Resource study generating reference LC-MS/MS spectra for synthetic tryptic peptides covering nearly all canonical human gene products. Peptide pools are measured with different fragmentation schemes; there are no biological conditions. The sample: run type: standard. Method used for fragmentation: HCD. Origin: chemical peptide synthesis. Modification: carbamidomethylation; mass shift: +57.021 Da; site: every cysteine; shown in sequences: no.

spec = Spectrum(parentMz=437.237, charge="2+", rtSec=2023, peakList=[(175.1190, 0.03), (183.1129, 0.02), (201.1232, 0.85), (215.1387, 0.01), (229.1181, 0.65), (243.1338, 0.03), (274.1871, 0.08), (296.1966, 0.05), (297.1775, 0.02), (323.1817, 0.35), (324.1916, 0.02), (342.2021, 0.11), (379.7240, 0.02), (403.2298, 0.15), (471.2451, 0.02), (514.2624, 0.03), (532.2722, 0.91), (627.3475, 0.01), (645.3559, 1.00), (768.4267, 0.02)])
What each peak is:
y1	175.1190
y2	274.1871
y3	403.2298
y4	532.2722
y5	645.3559
y5^2	323.1817
y6^2	379.7240
b2	229.1181
b3	342.2021
b4	471.2451
y4-18	514.2624
y5-18	627.3475
b3-18	324.1916
a2	201.1232
int IE-28	215.1387
int IE	243.1338
Candidate: DLIEEVR
Reliability: 0.99
PTMs: none | Monoisotopic mass: 872.4603 Da | Intensity explained: 98% | Backbone bonds with an ion: 6 of 6 | Stretches of unproven order: none